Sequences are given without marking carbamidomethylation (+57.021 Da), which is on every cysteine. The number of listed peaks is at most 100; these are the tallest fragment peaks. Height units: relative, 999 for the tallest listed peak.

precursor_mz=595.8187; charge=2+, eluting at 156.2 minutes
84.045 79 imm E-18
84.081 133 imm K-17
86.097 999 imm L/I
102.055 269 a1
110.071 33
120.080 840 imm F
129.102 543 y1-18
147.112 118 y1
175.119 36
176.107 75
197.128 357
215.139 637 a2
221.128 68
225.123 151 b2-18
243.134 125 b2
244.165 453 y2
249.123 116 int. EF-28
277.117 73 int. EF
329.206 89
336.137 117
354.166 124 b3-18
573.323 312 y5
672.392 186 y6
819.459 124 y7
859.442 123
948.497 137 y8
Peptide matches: {"EIEFVSELPK": "near certain"}
Monoisotopic mass: 1189.6231 Da; Mass error: -0.2 ppm; Bonds covered: 6 of 9; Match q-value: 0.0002; Source protein: Acyl-CoA synthetase (PP_2213, Q88KS6); Location: 523-532; Taxon: Pseudomonas putida; Residues whose order the peaks leave open: E1-I2, S6-L8

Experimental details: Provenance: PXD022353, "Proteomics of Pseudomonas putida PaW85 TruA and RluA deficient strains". Organism(s): Pseudomonas putida KT2440. Recorded for this sample: strain: PaW85 (KT2440 isogenic); material: whole cells; genotype: wild type; medium: M9 glucose + casamino acids; time: mid-log phase. The proteins underwent trypsin digestion. For these measurements the instrument was LTQ Orbitrap XL.